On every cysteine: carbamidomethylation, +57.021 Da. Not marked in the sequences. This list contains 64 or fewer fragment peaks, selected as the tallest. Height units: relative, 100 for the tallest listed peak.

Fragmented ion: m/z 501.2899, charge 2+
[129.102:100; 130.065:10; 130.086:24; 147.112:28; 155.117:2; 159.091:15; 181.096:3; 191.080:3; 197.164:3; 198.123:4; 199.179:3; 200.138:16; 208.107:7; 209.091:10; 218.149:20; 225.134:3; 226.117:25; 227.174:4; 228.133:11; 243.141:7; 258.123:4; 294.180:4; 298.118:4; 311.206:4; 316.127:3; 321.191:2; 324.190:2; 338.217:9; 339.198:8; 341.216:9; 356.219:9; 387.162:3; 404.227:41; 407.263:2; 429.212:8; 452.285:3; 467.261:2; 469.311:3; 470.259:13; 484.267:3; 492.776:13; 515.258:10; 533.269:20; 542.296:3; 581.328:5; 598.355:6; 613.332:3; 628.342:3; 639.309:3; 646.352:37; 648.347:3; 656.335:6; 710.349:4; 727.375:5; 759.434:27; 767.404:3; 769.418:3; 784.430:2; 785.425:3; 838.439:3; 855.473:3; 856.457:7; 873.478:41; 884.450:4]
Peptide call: KNILEWAK - 0.99
Mods: none
Precursor error: -5.3 ppm
Intensity explained: 84%
Order not shown by the fragments: none
Identified fragments: y1 = 147.11 | y2 = 218.15 | y3 = 404.23 | y4 = 533.27 | y5 = 646.35 | y6 = 759.43 | y7 = 873.48 | b2 = 243.14 | b4 = 469.31 | b5 = 598.36 | b6 = 784.43 | b7 = 855.47 | y1-H2O = 129.10 | y1-NH3 = 130.09 | y2-H2O = 200.14 | y4-H2O = 515.26 | y5-H2O = 628.34 | y7-NH3 = 856.46 | b2-H2O = 225.13 | b2-NH3 = 226.12 | b3-H2O = 338.22 | b3-NH3 = 339.20 | b4-NH3 = 452.29 | b5-NH3 = 581.33 | b6-NH3 = 767.40 | b7-NH3 = 838.44 | precursor-NH3++ = 492.78 | internal-IL-CO = 199.18 | internal-IL = 227.17 | internal-NI = 228.13 | internal-WA = 258.12 | internal-EW-H2O = 298.12 | internal-EW = 316.13 | internal-NIL = 341.22 | internal-EWA = 387.16 | internal-LEW = 429.21 | internal-NILE = 470.26 | internal-ILEW = 542.30 | Imm-W = 159.09

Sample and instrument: Sample species: Homo sapiens. Digestion: trypsin. Fragmentation | HCD.